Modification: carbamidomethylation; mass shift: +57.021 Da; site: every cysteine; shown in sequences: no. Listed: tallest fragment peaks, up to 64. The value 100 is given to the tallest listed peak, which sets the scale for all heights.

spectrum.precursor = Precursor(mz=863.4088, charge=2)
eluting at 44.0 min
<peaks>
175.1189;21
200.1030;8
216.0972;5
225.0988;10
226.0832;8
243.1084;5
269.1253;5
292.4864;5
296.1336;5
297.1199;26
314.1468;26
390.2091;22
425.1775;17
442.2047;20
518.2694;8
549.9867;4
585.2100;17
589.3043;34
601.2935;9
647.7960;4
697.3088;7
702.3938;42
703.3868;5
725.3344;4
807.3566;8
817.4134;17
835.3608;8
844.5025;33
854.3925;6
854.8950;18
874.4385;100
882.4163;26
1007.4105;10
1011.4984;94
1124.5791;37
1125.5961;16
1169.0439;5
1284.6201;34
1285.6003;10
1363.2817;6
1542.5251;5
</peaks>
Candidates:
- QNAQCLHGDIAQSQR [secure]
Precursor error: +1.0 ppm | Explained intensity: 81% | Protein: ATP-dependent RNA helicase DDX50 (DDX50, Q9BQ39) | Protein positions: 413-427 | Precursor neutral mass: 1724.803 Da | Residues whose order the peaks leave open: Q1-N2, S13-Q14
Ion assignments:
175.1189 y1 +R
390.2091 y3 +SQ
518.2694 y4 +Q
589.3043 y5 +A
702.3938 y6 +I
817.4134 y7 +D
874.4385 y8 +G
1011.4984 y9 +H
1124.5791 y10 +L
1284.6201 y11 +C
243.1084 b2 +QN
314.1468 b3 +A
442.2047 b4 +Q
225.0988 b2-H2O
226.0832 b2-NH3
296.1336 b3-H2O
297.1199 b3-NH3
425.1775 b4-NH3
585.2100 b5-NH3
697.3088 b6-H2O
835.3608 b7-NH3
1007.4105 b9-NH3
854.3925 prec-H2O^2
854.8950 prec-NH3^2
200.1030 internal AQ
216.0972 internal QS

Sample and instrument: The material is from Homo sapiens. The study asks how loss of the E3 ubiquitin ligase TRAF7, mutated in meningioma, rewires the proteome of primary meningeal cells. These shotgun proteome runs likely compare TRAF7 knockdown (shTRAF7) with GFP control knockdown (shGFP), in triplicate. The sample: material: primary meningeal cells; extract: tryptic digest, total proteome. Protease for the digest: trypsin. The experiment used Q Exactive HF as its mass spectrometer.